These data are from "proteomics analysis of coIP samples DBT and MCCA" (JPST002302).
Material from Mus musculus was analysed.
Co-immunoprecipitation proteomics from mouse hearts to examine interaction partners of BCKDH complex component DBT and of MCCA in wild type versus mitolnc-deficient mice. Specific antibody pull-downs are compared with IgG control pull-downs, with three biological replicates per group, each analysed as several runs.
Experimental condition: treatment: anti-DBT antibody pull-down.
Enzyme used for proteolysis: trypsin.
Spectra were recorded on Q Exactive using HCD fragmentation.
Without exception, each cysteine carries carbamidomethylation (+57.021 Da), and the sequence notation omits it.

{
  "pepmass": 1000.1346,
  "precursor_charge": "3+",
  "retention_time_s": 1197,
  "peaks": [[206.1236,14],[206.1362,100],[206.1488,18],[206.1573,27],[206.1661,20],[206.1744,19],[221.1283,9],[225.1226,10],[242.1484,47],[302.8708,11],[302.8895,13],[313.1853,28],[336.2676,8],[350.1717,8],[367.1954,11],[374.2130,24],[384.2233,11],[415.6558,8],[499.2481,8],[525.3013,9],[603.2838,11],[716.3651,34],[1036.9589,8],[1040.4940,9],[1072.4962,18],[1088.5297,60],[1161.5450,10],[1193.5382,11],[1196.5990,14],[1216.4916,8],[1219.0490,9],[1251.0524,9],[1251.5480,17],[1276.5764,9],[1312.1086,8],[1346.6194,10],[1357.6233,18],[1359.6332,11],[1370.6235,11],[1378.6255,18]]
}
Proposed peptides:
1. LQAALDNEAGGRPAM[Oxidation]EPGN[Deamidated]GSLDLGGDAAGR with an M+1 precursor | highly likely
Bond coverage: 12 of 30 | Protein match: Heterogeneous nuclear ribonucleoprotein U (Hnrnpu, Q8VEK3) | Species: Mus musculus | Precursor neutral mass: 2997.382 Da (M+1 peak)
Ions assigned:
225.1226: b2-NH3
242.1484: b2
313.1853: b3
350.1717: y8-NH3(2+)
367.1954: b4-NH3
374.2130: y4
384.2233: b4
603.2838: y7
716.3651: y8
1040.4940: b11
1088.5297: y12
1193.5382: y25(2+)
1196.5990: b12
1219.0490: y26-CH4SO(2+)
1251.0524: y26(2+)
1251.5480: y26(2+) iso1
1346.6194: y29-CH4SO(2+)
1357.6233: y15
1378.6255: y29(2+)